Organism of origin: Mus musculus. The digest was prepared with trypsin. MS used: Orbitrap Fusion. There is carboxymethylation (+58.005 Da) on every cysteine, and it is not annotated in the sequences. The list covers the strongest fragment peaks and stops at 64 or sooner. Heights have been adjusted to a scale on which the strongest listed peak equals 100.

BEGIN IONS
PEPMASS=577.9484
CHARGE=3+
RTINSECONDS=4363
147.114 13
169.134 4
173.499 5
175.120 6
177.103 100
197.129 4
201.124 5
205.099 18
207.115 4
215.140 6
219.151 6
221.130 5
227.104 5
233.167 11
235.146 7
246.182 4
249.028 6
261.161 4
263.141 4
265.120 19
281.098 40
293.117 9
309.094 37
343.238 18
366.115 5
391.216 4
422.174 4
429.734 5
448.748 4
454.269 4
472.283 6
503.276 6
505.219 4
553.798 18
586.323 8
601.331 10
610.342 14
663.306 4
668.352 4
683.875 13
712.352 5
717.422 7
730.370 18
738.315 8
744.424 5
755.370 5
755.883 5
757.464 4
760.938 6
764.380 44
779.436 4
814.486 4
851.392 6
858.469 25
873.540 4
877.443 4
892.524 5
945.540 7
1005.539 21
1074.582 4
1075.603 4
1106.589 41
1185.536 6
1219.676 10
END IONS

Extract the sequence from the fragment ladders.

For the precursor at m/z 577.9484 in charge state 3+, the neutral mass is 1730.823 Da.

y-ion ladder, read starting at the C-terminus, from H2O plus a proton (19.018):
y1 147.114: +128.096 = K
y2 246.182: +99.068 = V
y3 343.238: +97.056 = P
y4 472.283: +129.045 = E
y5 601.331: +129.048 = E
y6 730.370: +129.039 = E
y7 858.469: +128.099 = K
y8 1005.539: +147.070 = F
y9 1106.589: +101.050 = T
y10 1219.676: +113.087 = L/I
End of the y ladder to MH+: 512.15 = residues not identified by this step

For the b series, read from the N-terminus and start from a proton (1.007):
b2 205.099: +204.092 = possibly F + G (order not shown)
b3 366.115: +161.016 = C(+58.01)

b 366.115 plus y 1219.676 differs from the neutral mass plus two protons by 147.05 = F

These steps get as far as [204.092]CFLTFKEEEPVK, leaving the gaps open. L = Leu or Ile.

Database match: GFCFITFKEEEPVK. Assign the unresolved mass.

204.092: GF, 204.090 by calculation
Total: 1730.823 Da calculated, 1730.823 Da from the precursor.

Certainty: firm, 99%
Ions assigned: 147.114 (y1), 246.182 (y2), 343.238 (y3), 472.283 (y4), 601.331 (y5), 730.370 (y6), 858.469 (y7), 429.734 (y7²⁺), 1005.539 (y8), 503.276 (y8²⁺), 1106.589 (y9), 553.798 (y9²⁺), 1219.676 (y10), 610.342 (y10²⁺), 683.875 (y11²⁺), 764.380 (y12²⁺), 205.099 (b2), 366.115 (b3), 454.269 (y4-H2O), 712.352 (y6-H2O), 755.370 (y12-H2O²⁺), 755.883 (y12-NH3²⁺), 177.103 (a2), 169.134 (internal PV-CO), 197.129 (internal PV), 215.140 (internal IT), 227.104 (internal EP), 233.167 (internal FI-CO), 261.161 (internal FI), 281.098 (internal FC-CO), 309.094 (internal FC)